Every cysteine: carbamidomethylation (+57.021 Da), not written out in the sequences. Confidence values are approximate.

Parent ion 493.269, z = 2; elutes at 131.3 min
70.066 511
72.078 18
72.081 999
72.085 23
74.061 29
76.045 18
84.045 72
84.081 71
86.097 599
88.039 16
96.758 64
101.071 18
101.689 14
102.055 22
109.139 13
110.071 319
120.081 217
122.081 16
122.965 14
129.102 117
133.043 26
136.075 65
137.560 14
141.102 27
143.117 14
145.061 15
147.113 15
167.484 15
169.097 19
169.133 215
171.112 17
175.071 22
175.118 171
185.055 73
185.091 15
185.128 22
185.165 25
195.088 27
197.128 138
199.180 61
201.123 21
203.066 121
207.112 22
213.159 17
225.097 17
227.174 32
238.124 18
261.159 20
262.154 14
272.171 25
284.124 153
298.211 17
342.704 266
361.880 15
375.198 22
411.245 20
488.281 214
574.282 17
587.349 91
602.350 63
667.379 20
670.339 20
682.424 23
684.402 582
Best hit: DSVPVLAER
Confidence: confident
PTMs: none; Theoretical neutral mass: 984.5240 Da; Bond coverage: 6 of 8; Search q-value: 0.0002; Source protein: S-(hydroxymethyl)glutathione dehydrogenase (TRIADDRAFT_55892, B3RW57); Neutral mass: 984.523 Da; Residues whose order the peaks leave open: D1-S2, A7-E8
Fragment matches:
m/z 175.118: y1 +R
m/z 375.198: y3 +AE
m/z 488.281: y4 +L
m/z 587.349: y5 +V
m/z 684.402: y6 +P
m/z 342.704: y6^2
m/z 203.066: b2 +DS
m/z 667.379: y6-NH3
m/z 185.055: b2-H2O
m/z 284.124: b3-H2O
m/z 88.039: a1
m/z 175.071: a2
m/z 169.133: int(VP-CO)
m/z 185.128: int(LA)
m/z 185.165: int(VL-CO)
m/z 197.128: int(VP)
m/z 213.159: int(VL)
m/z 70.066: P immonium
m/z 72.081: V immonium
m/z 84.045: E-H2O immonium
m/z 86.097: L/I immonium
m/z 102.055: E immonium

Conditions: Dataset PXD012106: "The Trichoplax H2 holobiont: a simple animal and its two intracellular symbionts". The origin of the sample is Trichoplax sp. H2. Sample details: material: whole animals. Digestion of the proteins employed trypsin. Setup: Q Exactive, HCD.